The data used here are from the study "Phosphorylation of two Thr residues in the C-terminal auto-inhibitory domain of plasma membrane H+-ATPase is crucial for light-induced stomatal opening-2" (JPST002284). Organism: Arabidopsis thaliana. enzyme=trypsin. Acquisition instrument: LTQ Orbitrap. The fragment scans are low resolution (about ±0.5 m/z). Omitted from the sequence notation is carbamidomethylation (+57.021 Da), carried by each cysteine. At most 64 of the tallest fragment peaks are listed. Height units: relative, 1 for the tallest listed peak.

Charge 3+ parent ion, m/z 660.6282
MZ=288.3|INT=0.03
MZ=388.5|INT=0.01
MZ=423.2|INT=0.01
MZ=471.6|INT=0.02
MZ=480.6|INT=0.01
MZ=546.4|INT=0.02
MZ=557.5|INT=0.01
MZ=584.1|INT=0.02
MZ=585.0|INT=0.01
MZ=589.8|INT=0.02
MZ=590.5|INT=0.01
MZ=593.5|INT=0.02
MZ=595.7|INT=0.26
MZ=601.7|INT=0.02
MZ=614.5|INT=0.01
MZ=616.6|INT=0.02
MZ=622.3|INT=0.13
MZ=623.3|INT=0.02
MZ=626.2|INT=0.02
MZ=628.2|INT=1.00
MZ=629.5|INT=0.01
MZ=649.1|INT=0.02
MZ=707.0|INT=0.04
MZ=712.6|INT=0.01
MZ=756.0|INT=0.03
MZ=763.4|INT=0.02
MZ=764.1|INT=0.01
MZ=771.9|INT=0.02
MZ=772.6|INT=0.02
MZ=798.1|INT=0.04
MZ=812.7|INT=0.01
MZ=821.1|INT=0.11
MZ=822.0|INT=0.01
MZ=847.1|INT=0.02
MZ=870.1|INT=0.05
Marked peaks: y2 at 288.3, parent-H3PO4^3+ at 628.2, y12-H3PO4^2+ at 707.0, y12^2+ at 756.0, y13-H3PO4^2+ at 763.4, b14-H3PO4^2+ at 798.1, y14-H3PO4^2+ at 821.1, b14^2+ at 847.1, y14^2+ at 870.1
Match: LKDLS(+79.97)ASQDS(+79.97)TKEELR
Probability correct: 0.45
Other possibilities: LKDLSAS(+79.97)QDS(+79.97)TKEELR (0.35); LKDLS(+79.97)ASQDST(+79.97)KEELR (0.10); LKDLSAS(+79.97)QDST(+79.97)KEELR (0.10)
Too few site-determining ions to place the modification firmly.
Measured neutral mass: 1978.863 Da